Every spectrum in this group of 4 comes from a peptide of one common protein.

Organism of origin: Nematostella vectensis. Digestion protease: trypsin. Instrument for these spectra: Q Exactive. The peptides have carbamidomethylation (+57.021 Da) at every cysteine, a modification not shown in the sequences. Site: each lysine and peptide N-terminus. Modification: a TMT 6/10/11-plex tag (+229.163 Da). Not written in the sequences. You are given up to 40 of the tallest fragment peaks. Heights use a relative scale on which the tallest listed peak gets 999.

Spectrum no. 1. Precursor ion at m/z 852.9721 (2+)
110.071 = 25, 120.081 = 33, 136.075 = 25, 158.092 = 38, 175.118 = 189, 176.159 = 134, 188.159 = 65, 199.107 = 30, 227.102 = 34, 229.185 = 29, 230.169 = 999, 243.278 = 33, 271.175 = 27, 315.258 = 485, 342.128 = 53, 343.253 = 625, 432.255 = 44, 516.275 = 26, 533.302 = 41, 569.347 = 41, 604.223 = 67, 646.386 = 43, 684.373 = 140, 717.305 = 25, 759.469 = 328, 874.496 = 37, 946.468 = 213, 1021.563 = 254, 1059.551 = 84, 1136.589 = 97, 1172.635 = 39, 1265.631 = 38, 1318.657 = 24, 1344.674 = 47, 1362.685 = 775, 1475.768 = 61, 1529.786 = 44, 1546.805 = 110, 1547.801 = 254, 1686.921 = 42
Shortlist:
#1 LPEDFDLLTGSLR	0.99
Labelled peaks: 120.081 immonium F | 158.092 y1-NH3 | 175.118 y1 | 199.107 int(PE-CO) | 227.102 int(PE) | 230.169 intact tag | 271.175 y2-NH3 | 315.258 a1 | 342.128 int(PED) | 343.253 b1 | 432.255 y4 | 516.275 y5-NH3 | 533.302 y5 | 569.347 b3 | 604.223 int(PEDFD) | 646.386 y6 | 684.373 b4 | 717.305 int(PEDFDL) | 759.469 y7 | 874.496 y8 | 946.468 b6 | 1021.563 y9 | 1059.551 b7 | 1136.589 y10 | 1172.635 b8 | 1265.631 y11 | 1344.674 y12-H2O | 1362.685 y12

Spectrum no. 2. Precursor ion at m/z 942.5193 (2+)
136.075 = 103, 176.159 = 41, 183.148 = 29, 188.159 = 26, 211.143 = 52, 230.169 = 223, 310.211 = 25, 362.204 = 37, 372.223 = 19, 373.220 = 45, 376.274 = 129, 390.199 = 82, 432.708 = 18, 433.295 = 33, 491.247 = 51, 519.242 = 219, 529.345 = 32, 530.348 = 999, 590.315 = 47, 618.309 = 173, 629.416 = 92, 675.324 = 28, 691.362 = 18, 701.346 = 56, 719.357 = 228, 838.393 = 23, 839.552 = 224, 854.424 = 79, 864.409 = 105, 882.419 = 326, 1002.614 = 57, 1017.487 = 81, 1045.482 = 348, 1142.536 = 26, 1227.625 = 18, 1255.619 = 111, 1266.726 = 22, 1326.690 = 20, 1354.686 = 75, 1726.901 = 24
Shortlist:
#1 CEVTYYPLVPGK	0.99
Labelled peaks: 136.075 immonium Y | 183.148 int(PL-CO) | 211.143 int(PL) | 230.169 intact tag | 310.211 int(PLV) | 362.204 a1 | 376.274 y1 | 390.199 b1 | 433.295 y2 | 491.247 a2 | 519.242 b2 | 530.348 y3 | 590.315 a3 | 618.309 b3 | 629.416 y4 | 691.362 a4 | 701.346 b4-H2O | 719.357 b4 | 839.552 y6 | 854.424 a5 | 864.409 b5-H2O | 882.419 b5 | 1002.614 y7 | 1017.487 a6 | 1045.482 b6 | 1142.536 b7 | 1227.625 a8 | 1255.619 b8 | 1266.726 y9 | 1326.690 a9 | 1354.686 b9

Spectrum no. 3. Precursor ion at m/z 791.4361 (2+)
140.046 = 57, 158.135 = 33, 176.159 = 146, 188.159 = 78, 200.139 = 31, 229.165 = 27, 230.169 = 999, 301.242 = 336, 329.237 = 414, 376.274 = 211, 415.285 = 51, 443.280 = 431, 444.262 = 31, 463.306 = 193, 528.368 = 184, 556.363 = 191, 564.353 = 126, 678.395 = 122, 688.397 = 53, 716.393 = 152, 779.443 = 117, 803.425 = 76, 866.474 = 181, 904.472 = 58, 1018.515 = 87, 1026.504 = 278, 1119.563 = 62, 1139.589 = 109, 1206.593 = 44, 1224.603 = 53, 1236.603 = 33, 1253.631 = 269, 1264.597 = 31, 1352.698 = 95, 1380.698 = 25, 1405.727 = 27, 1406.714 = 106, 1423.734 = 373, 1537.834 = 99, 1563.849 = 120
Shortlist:
#1 VNICSTNTSK	0.99
Labelled peaks: 230.169 intact tag | 301.242 a1 | 329.237 b1 | 376.274 y1 | 415.285 a2 | 443.280 b2 | 463.306 y2 | 528.368 a3 | 556.363 b3 | 564.353 y3 | 678.395 y4 | 688.397 a4 | 716.393 b4 | 779.443 y5 | 803.425 b5 | 866.474 y6 | 904.472 b6 | 1018.515 b7 | 1026.504 y7 | 1119.563 b8 | 1139.589 y8 | 1206.593 b9 | 1236.603 y9-NH3 | 1253.631 y9

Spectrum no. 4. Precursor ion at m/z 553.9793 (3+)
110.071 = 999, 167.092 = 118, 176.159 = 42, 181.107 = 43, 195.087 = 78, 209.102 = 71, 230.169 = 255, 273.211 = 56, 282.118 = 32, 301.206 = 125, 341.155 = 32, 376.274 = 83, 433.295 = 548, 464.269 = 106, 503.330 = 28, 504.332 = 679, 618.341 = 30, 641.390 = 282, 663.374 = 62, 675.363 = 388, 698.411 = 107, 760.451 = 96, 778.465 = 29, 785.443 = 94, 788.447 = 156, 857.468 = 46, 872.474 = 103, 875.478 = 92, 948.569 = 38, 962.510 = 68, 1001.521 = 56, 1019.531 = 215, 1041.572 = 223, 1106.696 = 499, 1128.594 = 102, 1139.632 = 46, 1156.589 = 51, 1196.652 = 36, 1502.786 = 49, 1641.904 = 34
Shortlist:
#1 AYGPGLSSGHAGK	0.99
Labelled peaks: 110.071 immonium H | 167.092 int(GH-CO) | 181.107 int(HA-CO) | 195.087 int(GH) | 209.102 int(HA) | 230.169 intact tag | 273.211 a1 | 282.118 int(SGH) | 301.206 b1 | 376.274 y1 | 433.295 y2 | 464.269 b2 | 504.332 y3 | 618.341 b4 | 641.390 y4 | 675.363 b5 | 698.411 y5 | 760.451 a6 | 785.443 y6 | 788.447 b6 | 857.468 b7-H2O | 872.474 y7 | 875.478 b7 | 962.510 b8 | 1001.521 b9-H2O | 1019.531 b9 | 1128.594 a10 | 1139.632 y10 | 1156.589 b10 | 1196.652 y11

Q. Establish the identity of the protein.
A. Calponin-homology (CH) domain-containing protein (NEMVEDRAFT_v1g239614, A7RNL3).